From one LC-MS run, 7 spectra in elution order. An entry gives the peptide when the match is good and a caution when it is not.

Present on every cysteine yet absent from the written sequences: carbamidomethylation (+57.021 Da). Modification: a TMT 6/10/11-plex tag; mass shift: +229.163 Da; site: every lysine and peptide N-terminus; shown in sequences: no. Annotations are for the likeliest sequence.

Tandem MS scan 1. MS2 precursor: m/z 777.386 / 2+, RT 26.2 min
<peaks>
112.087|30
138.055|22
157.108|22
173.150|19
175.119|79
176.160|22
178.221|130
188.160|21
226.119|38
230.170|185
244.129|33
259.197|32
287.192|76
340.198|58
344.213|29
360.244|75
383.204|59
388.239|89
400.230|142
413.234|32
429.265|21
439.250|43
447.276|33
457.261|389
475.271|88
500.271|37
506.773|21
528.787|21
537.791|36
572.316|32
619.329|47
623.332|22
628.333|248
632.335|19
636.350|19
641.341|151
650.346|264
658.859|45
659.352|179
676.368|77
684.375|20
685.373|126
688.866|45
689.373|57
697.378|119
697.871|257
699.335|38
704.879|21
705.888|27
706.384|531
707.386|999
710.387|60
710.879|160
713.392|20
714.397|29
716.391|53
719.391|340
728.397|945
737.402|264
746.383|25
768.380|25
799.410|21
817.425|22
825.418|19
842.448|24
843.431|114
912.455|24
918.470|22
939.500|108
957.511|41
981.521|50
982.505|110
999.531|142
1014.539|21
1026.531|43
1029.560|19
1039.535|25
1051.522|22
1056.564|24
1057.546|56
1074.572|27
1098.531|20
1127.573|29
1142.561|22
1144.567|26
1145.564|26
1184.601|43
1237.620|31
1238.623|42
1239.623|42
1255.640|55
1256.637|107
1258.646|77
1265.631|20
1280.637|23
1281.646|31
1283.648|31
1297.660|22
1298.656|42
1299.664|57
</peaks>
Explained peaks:
175.119: y1 +R
400.230: y3 +PQ
287.192: b1 +G
388.239: b2 +T
475.271: b3 +S
659.352: b5 +PS
746.383: b6 +S
817.425: b7 +A
157.108: y1-H2O
383.204: y3-NH3
981.521: y9-H3PO4
457.261: b3-H2O
641.341: b5-H2O
799.410: b7-H2O
1056.564: b9-H3PO4
528.787: b9-H3PO4++
259.197: a1
360.244: a2
447.276: a3
728.397: prec-H3PO4++
768.380: prec-H2O++
112.087: Imm-R-NH3
230.170: intact tag
Proposed peptide: GTSPSSAT[+79.9663]RPQR
Conf.: 80%
Could also be: GTS[+79.9663]PSSATRPQR, 15%
Positional isomers that this scan does not fully resolve.
Observed mass: 1552.757 Da

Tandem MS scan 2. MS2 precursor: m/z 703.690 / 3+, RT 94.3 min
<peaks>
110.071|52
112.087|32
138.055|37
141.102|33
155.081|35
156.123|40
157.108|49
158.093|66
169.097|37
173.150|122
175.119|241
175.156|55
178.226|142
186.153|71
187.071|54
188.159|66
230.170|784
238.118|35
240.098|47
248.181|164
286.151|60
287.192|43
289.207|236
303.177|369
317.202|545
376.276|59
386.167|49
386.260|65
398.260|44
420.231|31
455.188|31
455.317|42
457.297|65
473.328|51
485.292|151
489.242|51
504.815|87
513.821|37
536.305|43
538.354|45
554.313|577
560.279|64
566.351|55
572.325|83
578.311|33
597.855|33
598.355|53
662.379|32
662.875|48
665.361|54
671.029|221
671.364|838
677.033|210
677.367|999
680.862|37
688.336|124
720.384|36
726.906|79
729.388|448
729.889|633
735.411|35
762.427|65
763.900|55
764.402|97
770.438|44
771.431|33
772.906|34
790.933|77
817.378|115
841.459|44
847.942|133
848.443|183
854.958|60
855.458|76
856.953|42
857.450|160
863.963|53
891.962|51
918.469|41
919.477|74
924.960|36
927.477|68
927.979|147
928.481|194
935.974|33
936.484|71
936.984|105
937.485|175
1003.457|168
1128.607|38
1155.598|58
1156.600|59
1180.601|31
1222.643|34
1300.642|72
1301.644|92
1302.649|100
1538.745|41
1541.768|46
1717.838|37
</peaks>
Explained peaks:
175.119: y1 +R
303.177: y2 +Q
489.242: y4 +GE
560.279: y5 +A
688.336: y6 +Q
817.378: y7 +E
1003.457: y8 +W
680.862: y9++ +K
729.388: y10++ +P
317.202: b1 +S
485.292: b3 +PA
157.108: y1-H2O
158.093: y1-NH3
286.151: y2-NH3
720.384: y10-H2O++
763.900: y11-H3PO4++
847.942: y13-H3PO4++
554.313: b4-H3PO4
504.815: b6-H3PO4++
597.855: b7-H3PO4++
662.379: b8-H3PO4++
854.958: b12-H3PO4++
289.207: a1
386.260: a2
457.297: a3
671.029: prec-H3PO4+++
386.167: int(EQAG)
770.438: int(PKWE)
112.087: Imm-R-NH3
230.170: intact tag
662.875: b8-H3PO4++ M+1
729.889: y10++ M+1
764.402: y11-H3PO4++ M+1
848.443: y13-H3PO4++ M+1
855.458: b12-H3PO4++ M+1
Proposed peptide: SPAS[+79.9663]PKWEQAGEQR
Conf.: 99%
Could also be: none close
Modifications: phosphorylation on S4
Explained intensity: 50%
Cleavages seen: 11 of 13
Observed mass: 2108.048 Da

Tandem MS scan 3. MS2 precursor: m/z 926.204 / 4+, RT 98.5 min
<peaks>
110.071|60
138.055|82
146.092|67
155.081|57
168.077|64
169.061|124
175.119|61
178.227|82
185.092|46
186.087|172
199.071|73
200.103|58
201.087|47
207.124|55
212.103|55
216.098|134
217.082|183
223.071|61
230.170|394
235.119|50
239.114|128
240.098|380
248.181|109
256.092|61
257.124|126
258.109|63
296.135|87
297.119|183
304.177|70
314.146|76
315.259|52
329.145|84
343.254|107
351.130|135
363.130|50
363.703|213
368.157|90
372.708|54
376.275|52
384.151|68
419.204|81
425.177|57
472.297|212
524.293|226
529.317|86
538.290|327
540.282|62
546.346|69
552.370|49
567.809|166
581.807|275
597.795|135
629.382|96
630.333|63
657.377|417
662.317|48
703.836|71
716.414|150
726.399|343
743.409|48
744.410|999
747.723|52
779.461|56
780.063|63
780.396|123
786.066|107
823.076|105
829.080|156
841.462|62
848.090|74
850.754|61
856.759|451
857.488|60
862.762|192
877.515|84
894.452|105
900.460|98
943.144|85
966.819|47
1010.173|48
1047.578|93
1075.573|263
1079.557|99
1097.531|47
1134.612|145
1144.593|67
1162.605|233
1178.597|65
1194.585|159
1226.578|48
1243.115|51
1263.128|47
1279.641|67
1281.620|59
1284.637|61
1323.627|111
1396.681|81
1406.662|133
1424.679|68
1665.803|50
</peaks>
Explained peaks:
343.254: b1 +L
472.297: b2 +E
529.317: b3 +G
657.377: b4 +Q
744.410: b5 +S
841.462: b6 +P
1075.573: b8 +PH
538.290: b8++
1162.605: b9 +S
581.807: b9++
630.333: b10++ +P
857.488: b12++ +PK
747.723: b17+++
1178.597: b18++ +D
786.066: b18+++
1243.115: b19++ +E
829.080: b19+++
862.762: b20+++ +T
900.460: b21+++ +I
943.144: b22+++ +Q
966.819: b23+++ +A
216.098: y2-H2O
217.082: y2-NH3
726.399: b5-H2O
1144.593: b9-H2O
1284.637: b20-H2O++
315.259: a1
629.382: a4
716.414: a5
1047.578: a8
1134.612: a9
155.081: int(GP)
185.092: int(SP)
186.087: int(GQ)
200.103: int(QA)
201.087: int(AE)
207.124: int(PH-CO)
235.119: int(PH)
240.098: int(EQ-H2O)
257.124: int(QQ)
258.109: int(EQ)
314.146: int(QQG)
329.145: int(QAE)
419.204: int(SPPH)
552.370: int(PPK)
110.071: Imm-H
230.170: intact tag
Proposed peptide: LEGQSPPHSPPKGPEEDDETIQAEQQQGQS
Conf.: 99%
Could also be: none close
Modifications: only the fixed ones
Explained intensity: 59%
Cleavages seen: 17 of 29
Observed mass: 3700.787 Da

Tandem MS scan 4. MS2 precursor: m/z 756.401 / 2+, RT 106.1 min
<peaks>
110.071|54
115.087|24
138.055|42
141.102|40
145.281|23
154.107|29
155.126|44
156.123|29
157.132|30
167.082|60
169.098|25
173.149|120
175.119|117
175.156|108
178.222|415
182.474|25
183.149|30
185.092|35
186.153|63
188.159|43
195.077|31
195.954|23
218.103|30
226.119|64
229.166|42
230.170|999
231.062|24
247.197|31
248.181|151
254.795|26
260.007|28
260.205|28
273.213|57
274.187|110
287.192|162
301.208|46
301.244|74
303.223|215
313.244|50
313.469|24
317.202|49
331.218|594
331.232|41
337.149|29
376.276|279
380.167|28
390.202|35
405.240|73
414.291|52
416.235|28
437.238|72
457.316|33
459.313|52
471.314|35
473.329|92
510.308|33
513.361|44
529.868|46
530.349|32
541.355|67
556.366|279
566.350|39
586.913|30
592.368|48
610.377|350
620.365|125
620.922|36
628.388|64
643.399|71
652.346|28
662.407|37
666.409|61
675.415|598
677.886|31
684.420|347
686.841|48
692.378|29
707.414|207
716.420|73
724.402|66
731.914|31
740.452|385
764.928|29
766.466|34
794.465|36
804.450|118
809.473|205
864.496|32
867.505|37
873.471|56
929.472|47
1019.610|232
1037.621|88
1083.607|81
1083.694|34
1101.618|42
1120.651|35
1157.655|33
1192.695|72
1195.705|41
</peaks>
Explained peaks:
376.276: y1 +K
620.365: y3 +PM[+15.9949]
804.450: y5 +PS
331.218: b1 +T
541.355: b3 +PL
459.313: y2-CH4SO
556.366: y3-CH4SO
643.399: y4-CH4SO
740.452: y5-CH4SO
873.471: y6-H3PO4
437.238: y6-H3PO4++
1083.607: y8-H3PO4
610.377: b4-H3PO4
794.465: b6-H3PO4
303.223: a1
513.361: a3
707.414: prec-H3PO4++
724.402: prec-CH4SO++
230.170: intact tag
Proposed peptide: TPLS[+79.9663]PSPM[+15.9949]K
Conf.: 85%
Could also be: TPLSPS[+79.9663]PM[+15.9949]K, 10%
Positional isomers that this scan does not fully resolve.
Modifications: phosphorylation on S4 and oxidation on M8
Explained intensity: 43%
Cleavages seen: 5 of 8
Observed mass: 1510.787 Da

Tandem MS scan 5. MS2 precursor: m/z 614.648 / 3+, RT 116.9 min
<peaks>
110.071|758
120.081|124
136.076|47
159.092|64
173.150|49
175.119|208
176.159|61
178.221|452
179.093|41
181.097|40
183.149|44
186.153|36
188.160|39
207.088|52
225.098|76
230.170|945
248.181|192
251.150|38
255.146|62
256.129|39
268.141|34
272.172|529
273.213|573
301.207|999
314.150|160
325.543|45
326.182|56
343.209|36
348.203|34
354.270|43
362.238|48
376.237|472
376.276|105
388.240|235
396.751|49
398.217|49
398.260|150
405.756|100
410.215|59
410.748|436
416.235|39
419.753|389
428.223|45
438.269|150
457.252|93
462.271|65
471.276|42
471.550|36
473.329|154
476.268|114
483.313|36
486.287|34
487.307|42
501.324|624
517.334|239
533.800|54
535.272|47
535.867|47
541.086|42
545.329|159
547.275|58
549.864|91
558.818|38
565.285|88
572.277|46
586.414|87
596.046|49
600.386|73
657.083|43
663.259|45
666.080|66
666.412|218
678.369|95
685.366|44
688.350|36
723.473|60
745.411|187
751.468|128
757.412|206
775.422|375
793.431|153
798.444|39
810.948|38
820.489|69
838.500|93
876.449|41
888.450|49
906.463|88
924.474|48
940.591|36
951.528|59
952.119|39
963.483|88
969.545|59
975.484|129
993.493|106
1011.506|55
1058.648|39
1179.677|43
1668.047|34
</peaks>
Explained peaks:
175.119: y1 +R
272.172: y2 +P
663.259: y5 +HSS[+79.9663]
301.207: b1 +A
388.240: b2 +S
501.324: b3 +L
751.468: b5 +LH
376.237: b5++
838.500: b6 +S
419.753: b6++
969.545: b7 +M
533.800: b8++ +P
1179.677: b9 +L
255.146: y2-NH3
428.223: y4-H3PO4
565.285: y5-H3PO4
678.369: y6-H3PO4
775.422: y7-H3PO4
906.463: y8-H3PO4
993.493: y9-H3PO4
483.313: b3-H2O
820.489: b6-H2O
410.748: b6-H2O++
951.528: b7-H2O
476.268: b7-H2O++
273.213: a1
473.329: a3
723.473: a5
207.088: int(HS-H2O)
225.098: int(HS)
251.150: int(LH)
348.203: int(PLH)
110.071: Imm-H
230.170: intact tag
Proposed peptide: ASLLHSMPLHSS[+79.9663]PR
Conf.: 90%
Could also be: ASLLHSMPLHS[+79.9663]SPR, 10%
Positional isomers that this scan does not fully resolve.
Modifications: phosphorylation on S12
Explained intensity: 61%
Cleavages seen: 10 of 13
Observed mass: 1840.922 Da

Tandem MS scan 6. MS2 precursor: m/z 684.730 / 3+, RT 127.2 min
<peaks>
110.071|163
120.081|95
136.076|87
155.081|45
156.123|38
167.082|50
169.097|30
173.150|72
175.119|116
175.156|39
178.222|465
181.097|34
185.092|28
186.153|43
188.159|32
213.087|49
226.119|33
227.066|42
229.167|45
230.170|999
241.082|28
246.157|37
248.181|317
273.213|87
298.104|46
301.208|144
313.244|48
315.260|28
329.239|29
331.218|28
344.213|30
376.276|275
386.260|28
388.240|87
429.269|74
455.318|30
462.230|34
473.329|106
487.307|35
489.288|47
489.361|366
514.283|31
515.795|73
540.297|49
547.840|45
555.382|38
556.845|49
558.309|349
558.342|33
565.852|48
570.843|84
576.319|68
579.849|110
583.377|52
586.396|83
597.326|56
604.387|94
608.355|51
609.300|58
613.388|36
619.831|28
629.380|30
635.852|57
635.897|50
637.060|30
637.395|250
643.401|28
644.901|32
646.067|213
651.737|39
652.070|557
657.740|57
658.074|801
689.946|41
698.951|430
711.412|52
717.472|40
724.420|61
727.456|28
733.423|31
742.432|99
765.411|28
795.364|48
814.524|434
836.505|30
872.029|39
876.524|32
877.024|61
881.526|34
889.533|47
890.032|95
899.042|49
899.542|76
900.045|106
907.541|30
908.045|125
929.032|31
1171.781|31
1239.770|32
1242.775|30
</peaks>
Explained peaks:
376.276: y1 +K
489.361: y2 +L
604.387: y3 +D
717.472: y4 +L
814.524: y5 +P
1171.781: y6 +K
586.396: y6++
698.951: y8++ +PQ
301.208: b1 +A
388.240: b2 +S
489.288: b3 +T
619.831: b7++
689.946: y8-H2O++
558.309: b4-H3PO4
570.843: b7-H3PO4++
733.423: b10-H3PO4++
273.213: a1
652.070: prec-H3PO4+++
583.377: int(PQK)
230.170: intact tag
Proposed peptide: ASTS[+79.9663]PQKPLDLK
Conf.: 99%
Could also be: none close
Modifications: phosphorylation on S4
Explained intensity: 42%
Cleavages seen: 10 of 11
Observed mass: 2051.168 Da

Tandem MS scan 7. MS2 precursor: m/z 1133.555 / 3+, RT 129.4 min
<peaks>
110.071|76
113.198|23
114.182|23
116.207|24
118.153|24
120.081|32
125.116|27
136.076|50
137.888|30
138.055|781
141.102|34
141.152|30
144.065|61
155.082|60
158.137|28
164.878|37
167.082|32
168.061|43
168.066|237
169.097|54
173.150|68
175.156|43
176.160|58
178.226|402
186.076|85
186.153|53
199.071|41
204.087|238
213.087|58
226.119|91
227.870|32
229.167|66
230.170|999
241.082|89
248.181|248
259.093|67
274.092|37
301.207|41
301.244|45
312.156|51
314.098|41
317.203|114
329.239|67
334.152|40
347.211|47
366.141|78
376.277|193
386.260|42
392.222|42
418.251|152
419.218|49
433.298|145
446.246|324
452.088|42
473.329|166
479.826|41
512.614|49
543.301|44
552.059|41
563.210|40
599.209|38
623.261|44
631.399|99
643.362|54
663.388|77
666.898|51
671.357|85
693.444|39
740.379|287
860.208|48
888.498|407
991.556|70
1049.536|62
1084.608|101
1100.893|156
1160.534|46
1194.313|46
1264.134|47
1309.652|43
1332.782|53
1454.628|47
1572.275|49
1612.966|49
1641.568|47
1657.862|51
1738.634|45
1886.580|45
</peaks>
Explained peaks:
376.277: y1 +K
433.298: y2 +G
663.388: y4 +TE
888.498: y6 +PQ
1332.782: y8 +SK
666.898: y8++
317.203: b1 +S
446.246: b2 +E
543.301: b3 +P
671.357: b4 +Q
740.379: b5-H3PO4
1309.652: b10-H3PO4
418.251: a2
643.362: a4
1100.893: prec-H3PO4+++
230.170: intact tag
Proposed peptide: SEPQS[+79.9663]PTEELSEAENESKPQTEGK
Conf.: 90%
Could also be: none close
Modifications: phosphorylation on S5
Explained intensity: 38%
Cleavages seen: 9 of 23
Observed mass: 3397.643 Da

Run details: This sample is of Mus musculus origin. Sample details: strain: mouse embryonic fibroblasts; material: cells; medium: 25 mM glucose medium; extract: Fe-NTA phosphopeptide enrichment; mixed genotypes: IRE1 knockout and IRE1 knockout with IRE1-HA re-expression. The peptides result from digestion with trypsin. The fragmentation method was HCD, and the measurements were made on Orbitrap Fusion Lumos.